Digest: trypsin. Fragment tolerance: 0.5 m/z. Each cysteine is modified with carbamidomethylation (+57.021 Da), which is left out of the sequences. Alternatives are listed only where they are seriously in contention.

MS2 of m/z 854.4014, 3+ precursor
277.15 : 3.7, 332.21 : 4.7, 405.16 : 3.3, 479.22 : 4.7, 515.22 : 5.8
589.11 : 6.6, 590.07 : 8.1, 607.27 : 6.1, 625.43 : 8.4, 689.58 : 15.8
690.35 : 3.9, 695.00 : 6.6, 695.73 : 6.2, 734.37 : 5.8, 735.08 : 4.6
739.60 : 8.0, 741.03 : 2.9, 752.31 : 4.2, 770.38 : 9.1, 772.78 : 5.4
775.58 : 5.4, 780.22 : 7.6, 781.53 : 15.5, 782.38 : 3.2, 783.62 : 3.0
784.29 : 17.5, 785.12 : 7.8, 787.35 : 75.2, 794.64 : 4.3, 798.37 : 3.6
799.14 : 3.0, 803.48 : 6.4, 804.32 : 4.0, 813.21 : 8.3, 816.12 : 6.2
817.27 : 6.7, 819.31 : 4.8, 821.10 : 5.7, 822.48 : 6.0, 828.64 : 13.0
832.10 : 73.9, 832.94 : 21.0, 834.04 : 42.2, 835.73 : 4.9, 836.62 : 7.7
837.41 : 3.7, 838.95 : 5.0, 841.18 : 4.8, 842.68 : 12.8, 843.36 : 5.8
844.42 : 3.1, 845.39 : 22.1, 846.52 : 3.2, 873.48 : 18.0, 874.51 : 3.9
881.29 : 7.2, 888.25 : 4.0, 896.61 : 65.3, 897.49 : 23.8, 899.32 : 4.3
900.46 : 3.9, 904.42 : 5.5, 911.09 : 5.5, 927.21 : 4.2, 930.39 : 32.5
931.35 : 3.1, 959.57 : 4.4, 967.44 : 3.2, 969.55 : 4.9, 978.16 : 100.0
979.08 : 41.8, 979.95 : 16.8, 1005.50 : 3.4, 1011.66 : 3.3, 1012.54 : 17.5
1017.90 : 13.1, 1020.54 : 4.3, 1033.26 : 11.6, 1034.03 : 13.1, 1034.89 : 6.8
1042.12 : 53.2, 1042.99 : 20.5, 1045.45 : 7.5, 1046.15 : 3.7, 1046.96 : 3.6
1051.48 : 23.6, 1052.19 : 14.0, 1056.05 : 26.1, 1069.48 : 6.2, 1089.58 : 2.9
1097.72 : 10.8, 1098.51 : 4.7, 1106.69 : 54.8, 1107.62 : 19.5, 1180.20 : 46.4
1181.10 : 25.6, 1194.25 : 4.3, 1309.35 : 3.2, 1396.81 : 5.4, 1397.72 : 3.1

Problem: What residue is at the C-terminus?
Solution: It is arginine (R).

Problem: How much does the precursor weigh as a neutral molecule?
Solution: Evaluating 3 × (m/z − 1.00728) gives 2560.182 Da.

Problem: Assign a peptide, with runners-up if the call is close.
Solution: TTFEQYEGQVEAGVYESKPQDR
Conf.: almost certain

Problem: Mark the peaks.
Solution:
| m/z | ion |
|---|---|
| 332.21 | b(3)-H2O+ |
| 479.22 | b(4)+ |
| 515.22 | y(4)+ |
| 590.07 | y(10)++ or b(5)-NH3+ |
| 607.27 | b(5)+ |
| 625.43 | y(11)++ or y(5)-H2O+ |
| 739.60 | y(13)++ |
| 752.31 | b(6)-H2O+ |
| 770.38 | b(6)+ or b(14)++ |
| 787.35 | y(20)+++ |
| 803.48 | y(14)++ |
| 832.10 | y(15)++ |
| 896.61 | y(16)++ |
| 899.32 | b(7)+ |
| 978.16 | y(17)++ |
| 1005.50 | y(8)-NH3+ |
| 1033.26 | y(18)-H2O++ |
| 1042.12 | y(18)++ |
| 1097.72 | y(19)-H2O++ |
| 1106.69 | y(19)++ |
| 1180.20 | y(20)++ |

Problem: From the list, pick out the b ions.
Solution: b4, b5 and b7.

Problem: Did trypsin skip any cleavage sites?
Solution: Zero.

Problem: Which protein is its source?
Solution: LIM domain and actin-binding protein 1 (CGI_10012729, K1QT91), residues 868 to 889.